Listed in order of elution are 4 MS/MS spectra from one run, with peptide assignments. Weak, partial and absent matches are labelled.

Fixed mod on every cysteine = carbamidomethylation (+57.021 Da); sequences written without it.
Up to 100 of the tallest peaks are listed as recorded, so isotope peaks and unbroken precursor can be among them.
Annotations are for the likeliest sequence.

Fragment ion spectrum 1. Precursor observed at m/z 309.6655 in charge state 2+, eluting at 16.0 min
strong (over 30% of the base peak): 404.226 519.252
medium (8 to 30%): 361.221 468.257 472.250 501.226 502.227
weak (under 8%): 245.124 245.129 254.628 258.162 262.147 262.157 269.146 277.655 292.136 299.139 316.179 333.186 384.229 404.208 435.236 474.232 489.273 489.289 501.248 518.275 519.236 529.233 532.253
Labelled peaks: -
Call: unassigned

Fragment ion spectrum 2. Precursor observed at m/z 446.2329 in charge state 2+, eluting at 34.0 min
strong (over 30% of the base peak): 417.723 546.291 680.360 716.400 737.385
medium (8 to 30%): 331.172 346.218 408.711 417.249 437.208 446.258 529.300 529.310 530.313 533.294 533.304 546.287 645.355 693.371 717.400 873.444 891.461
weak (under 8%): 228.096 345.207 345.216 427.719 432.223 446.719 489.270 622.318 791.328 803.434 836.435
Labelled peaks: y3 345.216 | y5 533.294 | y6 680.360 | y7 737.385 | y8^2 417.723 | precursor 891.461
Call: GPGFSTPTK
Match confidence: 0.95
Intensity explained: 39%
Backbone bonds with an ion: 5 of 8
Order taken from the database: S5-T6, P7-K9

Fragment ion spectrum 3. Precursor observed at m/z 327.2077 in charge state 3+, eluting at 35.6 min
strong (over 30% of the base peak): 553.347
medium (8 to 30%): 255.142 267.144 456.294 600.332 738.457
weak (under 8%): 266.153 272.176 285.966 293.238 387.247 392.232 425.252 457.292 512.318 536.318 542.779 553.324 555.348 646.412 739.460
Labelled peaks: y2 272.176 | y4 456.294 | y5 553.347 | y7 738.457 | y2-17 255.142 | y5-17 536.318 | y9-17^2 425.252 | y7 isotope 739.460
Call: LGAGKPAIPR
Match confidence: 0.90
Intensity explained: 70%
Backbone bonds with an ion: 4 of 9
Order taken from the database: L1-A3, G4-K5, A7-I8, P9-R10

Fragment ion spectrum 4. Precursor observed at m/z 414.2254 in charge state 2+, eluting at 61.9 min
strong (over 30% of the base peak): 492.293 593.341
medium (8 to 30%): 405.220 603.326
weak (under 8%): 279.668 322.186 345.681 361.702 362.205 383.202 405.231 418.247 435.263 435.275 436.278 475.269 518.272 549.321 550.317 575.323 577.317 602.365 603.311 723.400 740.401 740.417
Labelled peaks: y2 322.186 | y3 435.275 | y4 492.293 | y5 593.341 | y6 740.417 | y3-17 418.247 | y4-17 475.269 | y5-18 575.323 | y6-18^2 361.702 | precursor-18^2 405.220 | y3 isotope 436.278
Call: SFTGLFR
Match confidence: 0.95
Intensity explained: 79%
Backbone bonds with an ion: 5 of 6
Order taken from the database: F6-R7

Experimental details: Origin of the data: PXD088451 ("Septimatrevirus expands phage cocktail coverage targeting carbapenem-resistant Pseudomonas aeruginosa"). The proteins were cleaved with trypsin. The instrument in this experiment was timsTOF HT.